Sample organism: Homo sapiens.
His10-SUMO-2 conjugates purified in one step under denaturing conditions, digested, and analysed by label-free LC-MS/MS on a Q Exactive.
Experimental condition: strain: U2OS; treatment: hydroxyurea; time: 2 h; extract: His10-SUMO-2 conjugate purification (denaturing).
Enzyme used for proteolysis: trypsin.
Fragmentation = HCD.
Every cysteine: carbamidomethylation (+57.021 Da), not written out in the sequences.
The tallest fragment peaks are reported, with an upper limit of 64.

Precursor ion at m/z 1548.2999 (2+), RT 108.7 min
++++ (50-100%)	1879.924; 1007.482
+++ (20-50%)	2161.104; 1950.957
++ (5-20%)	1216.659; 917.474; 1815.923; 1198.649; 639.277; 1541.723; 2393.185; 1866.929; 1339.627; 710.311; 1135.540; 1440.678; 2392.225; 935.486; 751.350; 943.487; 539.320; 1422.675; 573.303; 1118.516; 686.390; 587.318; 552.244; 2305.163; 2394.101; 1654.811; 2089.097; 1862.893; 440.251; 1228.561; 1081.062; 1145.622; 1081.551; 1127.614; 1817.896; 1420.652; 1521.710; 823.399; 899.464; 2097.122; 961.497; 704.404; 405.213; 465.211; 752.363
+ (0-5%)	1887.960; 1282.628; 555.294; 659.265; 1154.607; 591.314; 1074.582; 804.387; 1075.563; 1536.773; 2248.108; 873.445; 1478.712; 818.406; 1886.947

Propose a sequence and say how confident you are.
  ISAVFSVSGSPLAPQLTTGFQPSLASSGM(ox)NK - 90%

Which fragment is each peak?
405.213 → internal-SAVF
440.251 → internal-PQLT
465.211 → y4
552.244 → y5
587.318 → b6-H2O
639.277 → y6
686.390 → b7-H2O
704.404 → b7
710.311 → y7
823.399 → y8
917.474 → b10-H2O
935.486 → b10
943.487 → y10-CH4SO
1007.482 → y10
1081.062 → y21++
1118.516 → y11-NH3
1127.614 → b12-H2O
1135.540 → y11
1145.622 → b12
1198.649 → b13-H2O
1216.659 → b13
1282.628 → y12
1339.627 → y13
1422.675 → y14-H2O
1440.678 → y14
1541.723 → y15
1654.811 → y16
1815.923 → y18-CH4SO
1862.893 → y18-NH3
1879.924 → y18
1950.957 → y19
2089.097 → b21
2161.104 → y21
2248.108 → y22
2305.163 → y23

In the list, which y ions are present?
y4, y5, y6, y7, y8, y10, y11, y12, y13, y14, y15, y16, y18, y19, y21, y22 and y23.

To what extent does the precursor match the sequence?
Theoretical m/z 1548.2895; mass error +6.7 ppm.